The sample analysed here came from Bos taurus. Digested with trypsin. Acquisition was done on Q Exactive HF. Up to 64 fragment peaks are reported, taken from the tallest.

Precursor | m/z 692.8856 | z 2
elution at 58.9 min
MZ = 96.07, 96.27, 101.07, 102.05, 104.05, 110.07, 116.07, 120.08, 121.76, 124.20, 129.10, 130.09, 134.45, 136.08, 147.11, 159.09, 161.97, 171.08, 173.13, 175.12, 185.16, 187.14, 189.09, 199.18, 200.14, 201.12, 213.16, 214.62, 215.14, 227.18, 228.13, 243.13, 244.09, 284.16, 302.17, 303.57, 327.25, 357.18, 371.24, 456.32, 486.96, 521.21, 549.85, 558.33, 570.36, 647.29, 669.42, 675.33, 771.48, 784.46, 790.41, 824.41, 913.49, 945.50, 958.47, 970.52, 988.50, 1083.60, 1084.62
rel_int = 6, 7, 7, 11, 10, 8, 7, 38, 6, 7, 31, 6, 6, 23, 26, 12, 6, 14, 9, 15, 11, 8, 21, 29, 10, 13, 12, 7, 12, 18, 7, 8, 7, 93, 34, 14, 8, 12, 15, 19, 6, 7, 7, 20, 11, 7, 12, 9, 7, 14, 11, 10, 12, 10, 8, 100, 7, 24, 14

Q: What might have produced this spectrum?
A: STLIGEDVNPLVK
How sure: 99%

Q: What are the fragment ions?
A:
147.11 → y1
456.32 → y4
570.36 → y5
669.42 → y6
784.46 → y7
913.49 → y8
970.52 → y9
1083.60 → y10
189.09 → b2
302.17 → b3
129.10 → y1-H2O
130.09 → y1-NH3
171.08 → b2-H2O
284.16 → b3-H2O
185.16 → int(LV-CO)
187.14 → int(TL-CO)
199.18 → int(LI-CO)
213.16 → int(LV)
215.14 → int(TL)
227.18 → int(LI)
102.05 → immonium E

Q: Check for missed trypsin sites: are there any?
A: None.

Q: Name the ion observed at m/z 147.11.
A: What appears at m/z 147.11 is y1, namely the last residue (K), charge 1+.

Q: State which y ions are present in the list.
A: y1, y4, y5, y6, y7, y8, y9 and y10.